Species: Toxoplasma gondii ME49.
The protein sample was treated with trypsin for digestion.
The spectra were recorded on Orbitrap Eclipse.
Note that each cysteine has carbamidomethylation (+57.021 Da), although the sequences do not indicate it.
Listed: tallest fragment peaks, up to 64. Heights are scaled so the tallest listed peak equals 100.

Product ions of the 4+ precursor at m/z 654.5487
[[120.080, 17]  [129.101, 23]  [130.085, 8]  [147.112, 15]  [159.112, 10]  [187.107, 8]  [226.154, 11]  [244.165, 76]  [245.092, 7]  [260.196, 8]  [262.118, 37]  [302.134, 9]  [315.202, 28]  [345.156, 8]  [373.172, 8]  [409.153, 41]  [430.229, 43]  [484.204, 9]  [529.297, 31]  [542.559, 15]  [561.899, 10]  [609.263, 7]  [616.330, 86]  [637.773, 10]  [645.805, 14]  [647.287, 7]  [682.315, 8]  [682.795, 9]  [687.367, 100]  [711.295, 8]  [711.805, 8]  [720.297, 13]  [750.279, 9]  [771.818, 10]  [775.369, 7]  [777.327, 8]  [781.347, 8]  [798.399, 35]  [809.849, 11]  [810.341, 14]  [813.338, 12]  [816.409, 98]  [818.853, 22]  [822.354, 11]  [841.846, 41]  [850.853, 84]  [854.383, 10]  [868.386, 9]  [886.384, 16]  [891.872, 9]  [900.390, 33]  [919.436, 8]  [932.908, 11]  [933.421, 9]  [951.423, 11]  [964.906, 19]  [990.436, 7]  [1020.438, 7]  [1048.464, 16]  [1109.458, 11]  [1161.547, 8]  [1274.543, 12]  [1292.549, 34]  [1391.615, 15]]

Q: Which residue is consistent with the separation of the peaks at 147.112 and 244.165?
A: The gap comes to 97.053. The residue that fits is proline (P), residue mass 97.053.

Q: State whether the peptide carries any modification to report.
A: Yes. Modification(s): oxidation on M3.

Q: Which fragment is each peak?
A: 147.112: y1; 244.165: y2; 315.202: y3; 430.229: y4; 529.297: y5; 616.330: y6; 687.367: y7; 816.409: y8; 262.118: b2; 409.153: b3; 750.279: b6; 771.818: b14 2+; 850.853: b16 2+; 900.390: b17 2+; 964.906: b18 2+; 129.101: y1-H2O; 130.085: y1-NH3; 226.154: y2-H2O; 798.399: y8-H2O; 245.092: b2-NH3; 345.156: b3-CH4SO; 813.338: b15-H2O 2+; 841.846: b16-H2O 2+; 891.872: b17-NH3 2+; 159.112: int. SV-CO; 187.107: int. SV; 302.134: int. SVD; 373.172: int. EDK; 120.080: F immonium

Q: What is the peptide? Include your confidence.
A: FNM(ox)PEDKPNHSDGGTGVEASVDAPK
Chance of being right: 99%
Alternative assignments: none

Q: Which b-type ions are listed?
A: b2, b3, b6, b14, b16, b17 and b18.

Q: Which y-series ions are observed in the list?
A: y1, y2, y3, y4, y5, y6, y7 and y8.